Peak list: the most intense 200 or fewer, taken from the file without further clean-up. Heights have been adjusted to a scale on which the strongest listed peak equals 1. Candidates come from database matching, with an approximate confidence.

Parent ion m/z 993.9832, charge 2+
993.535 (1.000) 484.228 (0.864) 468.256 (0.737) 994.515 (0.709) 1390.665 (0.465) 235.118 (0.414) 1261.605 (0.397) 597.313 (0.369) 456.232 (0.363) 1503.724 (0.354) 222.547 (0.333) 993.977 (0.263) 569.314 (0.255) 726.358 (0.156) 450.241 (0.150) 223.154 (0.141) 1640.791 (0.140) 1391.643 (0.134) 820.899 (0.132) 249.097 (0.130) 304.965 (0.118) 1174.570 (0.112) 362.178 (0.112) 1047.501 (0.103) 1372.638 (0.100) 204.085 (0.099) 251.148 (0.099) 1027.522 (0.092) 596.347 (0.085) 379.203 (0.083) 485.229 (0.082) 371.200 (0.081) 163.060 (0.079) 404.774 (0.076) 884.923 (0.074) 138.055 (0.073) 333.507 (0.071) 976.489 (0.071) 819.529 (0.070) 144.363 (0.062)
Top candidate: AFQHIESFSETNKPHSK, probability 99%
Mods: none; Formula: C88H131N25O28; Intensity explained: 67%; Backbone bonds with an ion: 11 of 16; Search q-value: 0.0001; Source protein: E3 ubiquitin-protein ligase TRIP12 (Trip12, G5E870)
Peaks accounted for: 484.228 = b4, 468.256 = y4, 1390.665 = y12, 235.118 = internal-PH, 1261.605 = y11, 597.313 = b5, 456.232 = a4, 1503.724 = y13, 993.977 = prec++, 569.314 = a5, 726.358 = b6, 450.241 = y4-H2O, 223.154 = internal-HI-CO, 1640.791 = y14, 1391.643 = b12, 820.899 = y14++, 1174.570 = y10, 1047.501 = b9, 1372.638 = y12-H2O, 251.148 = internal-HI, 1027.522 = y9, 596.347 = y5, 485.229 = b4 M+1, 371.200 = y3, 884.923 = y15++

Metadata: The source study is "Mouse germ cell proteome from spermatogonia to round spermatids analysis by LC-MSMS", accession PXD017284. Sample origin: Mus musculus. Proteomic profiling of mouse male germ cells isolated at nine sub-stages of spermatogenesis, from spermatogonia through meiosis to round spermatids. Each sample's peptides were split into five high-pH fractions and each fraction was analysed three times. Proteins were cut into peptides with trypsin. The instrument in this experiment was Q Exactive HF; ions were fragmented by HCD.